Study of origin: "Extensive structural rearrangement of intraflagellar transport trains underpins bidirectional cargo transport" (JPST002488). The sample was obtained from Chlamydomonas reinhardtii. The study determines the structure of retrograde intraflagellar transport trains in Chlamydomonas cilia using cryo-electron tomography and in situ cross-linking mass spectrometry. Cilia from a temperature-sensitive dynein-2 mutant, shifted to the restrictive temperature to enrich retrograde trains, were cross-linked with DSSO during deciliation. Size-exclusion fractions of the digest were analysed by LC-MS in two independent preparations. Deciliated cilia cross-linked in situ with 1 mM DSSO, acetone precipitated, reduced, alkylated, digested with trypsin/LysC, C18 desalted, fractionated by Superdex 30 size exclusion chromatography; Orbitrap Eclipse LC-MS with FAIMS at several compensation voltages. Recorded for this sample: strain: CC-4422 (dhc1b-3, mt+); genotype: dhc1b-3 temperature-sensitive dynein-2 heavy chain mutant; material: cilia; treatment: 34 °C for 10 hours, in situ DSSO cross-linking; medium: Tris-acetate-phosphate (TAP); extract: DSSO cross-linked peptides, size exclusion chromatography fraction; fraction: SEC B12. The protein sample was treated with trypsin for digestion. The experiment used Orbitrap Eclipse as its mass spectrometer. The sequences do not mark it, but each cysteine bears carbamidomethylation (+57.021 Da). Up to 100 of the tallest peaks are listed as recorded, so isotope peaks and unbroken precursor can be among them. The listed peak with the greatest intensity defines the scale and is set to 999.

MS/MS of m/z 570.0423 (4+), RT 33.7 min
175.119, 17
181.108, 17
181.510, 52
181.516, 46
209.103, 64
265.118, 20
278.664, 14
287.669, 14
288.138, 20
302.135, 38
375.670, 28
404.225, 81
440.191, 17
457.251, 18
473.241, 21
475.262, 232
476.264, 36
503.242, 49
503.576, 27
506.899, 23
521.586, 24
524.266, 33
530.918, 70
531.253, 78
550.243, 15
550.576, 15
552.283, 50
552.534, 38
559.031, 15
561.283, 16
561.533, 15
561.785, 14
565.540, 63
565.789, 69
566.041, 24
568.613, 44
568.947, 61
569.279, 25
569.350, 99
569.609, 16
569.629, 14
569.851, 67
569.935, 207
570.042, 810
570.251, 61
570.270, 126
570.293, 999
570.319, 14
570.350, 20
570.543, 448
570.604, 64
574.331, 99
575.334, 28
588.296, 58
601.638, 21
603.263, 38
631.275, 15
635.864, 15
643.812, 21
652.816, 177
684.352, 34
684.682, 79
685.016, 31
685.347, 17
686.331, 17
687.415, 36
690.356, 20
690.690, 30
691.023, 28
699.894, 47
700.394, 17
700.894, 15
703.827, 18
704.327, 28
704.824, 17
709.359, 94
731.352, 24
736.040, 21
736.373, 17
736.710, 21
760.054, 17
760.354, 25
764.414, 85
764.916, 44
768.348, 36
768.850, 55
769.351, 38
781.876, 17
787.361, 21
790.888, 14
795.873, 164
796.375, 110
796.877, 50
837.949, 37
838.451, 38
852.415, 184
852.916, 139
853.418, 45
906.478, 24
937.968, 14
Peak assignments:
y1 +R: 175.119
y3 +TQ: 404.225
y4 +A: 475.262
y5 +V: 574.331
y5++: 287.669
y6 +L: 687.415
y11++: 635.864
y12++ +Q: 699.894
y13++ +E: 764.414
y14++ +F: 837.949
y15++ +H: 906.478
y17+++ +QE: 690.356
y18+++ +H: 736.040
y18++++: 552.283
b2 +AH: 209.103
b5 +QEH: 603.263
b5++: 302.135
b6++ +F: 375.670
b7++ +E: 440.191
b12++: 731.352
b13++ +E: 795.873
b13+++: 530.918
b14++ +L: 852.415
b15+++ +V: 601.638
y4-H2O: 457.251
y5-H2O++: 278.664
b13-NH3++: 787.361
a2: 181.108
precursor-H2O++++: 565.540
precursor-NH3++++: 565.789
precursor++++: 570.042
y4 M+1: 476.264
b13+++ M+1: 531.253
y18++++ M+1: 552.534
precursor-NH3++++ M+1: 566.041
precursor++++ M+1: 570.293
precursor++++ M+2: 570.543
y5 M+1: 575.334
y17+++ M+1: 690.690
y17+++ M+2: 691.023
y12++ M+1: 700.394
y12++ M+2: 700.894
y18+++ M+1: 736.373
y18+++ M+2: 736.710
y13++ M+1: 764.916
b13++ M+1: 796.375
b13++ M+2: 796.877
y14++ M+1: 838.451
b14++ M+1: 852.916
b14++ M+2: 853.418
Shortlist:
- AHQEHFEQIRNAELVATQR 0.99
Modifications: none
Formula: C97H153N33O31
Monoisotopic mass: 2276.1410 Da
Error: -0.4 ppm
Bond coverage: 13 of 18
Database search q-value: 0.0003
Source protein: Flagellar radial spoke protein 3 (RSP3, P12759)
Residues: 188-206
Species: Chlamydomonas reinhardtii
Order taken from the database: Q3-E4, I9-A12, T17-Q18